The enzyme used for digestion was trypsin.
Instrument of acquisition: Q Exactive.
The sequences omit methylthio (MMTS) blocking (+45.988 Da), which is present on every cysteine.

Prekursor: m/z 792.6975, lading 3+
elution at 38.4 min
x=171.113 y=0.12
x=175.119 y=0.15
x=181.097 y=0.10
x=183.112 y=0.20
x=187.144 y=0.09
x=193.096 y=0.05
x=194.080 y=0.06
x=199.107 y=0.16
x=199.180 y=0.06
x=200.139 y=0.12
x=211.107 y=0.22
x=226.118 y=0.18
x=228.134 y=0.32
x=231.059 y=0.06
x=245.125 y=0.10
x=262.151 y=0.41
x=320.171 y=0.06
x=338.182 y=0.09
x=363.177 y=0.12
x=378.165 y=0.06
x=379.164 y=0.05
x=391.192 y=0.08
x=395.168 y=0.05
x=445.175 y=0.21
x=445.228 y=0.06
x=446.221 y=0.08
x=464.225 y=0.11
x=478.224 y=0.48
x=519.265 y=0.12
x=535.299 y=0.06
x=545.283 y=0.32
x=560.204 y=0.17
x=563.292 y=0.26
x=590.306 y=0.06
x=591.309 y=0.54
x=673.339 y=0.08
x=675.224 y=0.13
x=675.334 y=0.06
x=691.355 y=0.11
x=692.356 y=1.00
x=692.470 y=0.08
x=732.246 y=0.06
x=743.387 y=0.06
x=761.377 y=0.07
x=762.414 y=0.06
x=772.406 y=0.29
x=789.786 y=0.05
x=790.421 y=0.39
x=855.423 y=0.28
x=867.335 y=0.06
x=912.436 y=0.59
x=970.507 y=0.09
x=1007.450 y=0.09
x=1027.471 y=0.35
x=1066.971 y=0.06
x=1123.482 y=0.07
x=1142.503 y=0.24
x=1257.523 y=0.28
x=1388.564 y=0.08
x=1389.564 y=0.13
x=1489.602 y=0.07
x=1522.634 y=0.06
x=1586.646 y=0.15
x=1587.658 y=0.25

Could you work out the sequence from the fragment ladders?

At charge 3+, a precursor m/z of 792.6975 gives a neutral mass of 2375.071 Da.

y series, C-terminal residue first, counted from water plus a proton (19.018):
y1 175.119: +156.101 = R
y2 262.151: +87.032 = S
y3 391.192: +129.041 = E
y4 478.224: +87.032 = S
y5 591.309: +113.085 = L/I
y6 692.356: +101.047 = T
y7 855.423: +163.067 = Y
y8 912.436: +57.013 = G
y9 1027.471: +115.035 = tentatively D
y10 1142.503: +115.032 = D
y11 1257.523: +115.020 = D
y12 1388.564: +131.041 = M
y13 1489.602: +101.038 = T
y14 1586.646: +97.044 = P
Delta (MH+ - last y): 789.43 = residues left unassigned

b-ion ladder, read starting at the N-terminus, from a single proton (1.007):
b2 228.134: +227.127 = a gap (could be A + R, or L/I + N, or Q + V, in either order)
b 590.306: +362.172 = residues left unassigned
b 691.355: +101.049 = T
b 790.421: +99.066 = V

Putting the steps together: [gap 227.127][gap 362.172]TVPTMDD[gap 115.035]GYTLSESR. This is not a full sequence. L is written for L/I.

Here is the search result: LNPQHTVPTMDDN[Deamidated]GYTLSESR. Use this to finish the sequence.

LN accounts for the 227.127 gap (calc. 227.127).
PQH accounts for the 362.172 gap (calc. 362.170).
N[Deamidated] accounts for the 115.035 gap (calc. 115.027).
Peptide mass: 2375.070 Da (calculated).

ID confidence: 0.99
Fragment ions:
171.113  int PT-CO
175.119  y(1)
181.097  int PT-H2O
199.107  int PT
200.139  a(2)
211.107  b(2)-NH3
226.118  int PQ
228.134  b(2)
231.059  int DD
245.125  y(2)-NH3
262.151  y(2)
320.171  int HTV-H2O
338.182  int HTV
363.177  int PQH
391.192  y(3)
445.175  int PTMD
464.225  int PQHT
478.224  y(4)
560.204  int PTMDD
563.292  int PQHTV
590.306  b(5)
591.309  y(5)
673.339  b(6)-H2O
675.224  int PTMDDN[Deamidated]
675.334  y(6)-NH3
691.355  b(6)
692.356  y(6)
772.406  b(7)-H2O
790.421  b(7)
855.423  y(7)
912.436  y(8)
970.507  b(9)-H2O
1027.471  y(9)
1123.482  y(20)-NH3^2
1142.503  y(10)
1257.523  y(11)
1388.564  y(12)
1389.564  y(12) M+1
1489.602  y(13)
1586.646  y(14)
1587.658  y(14) M+1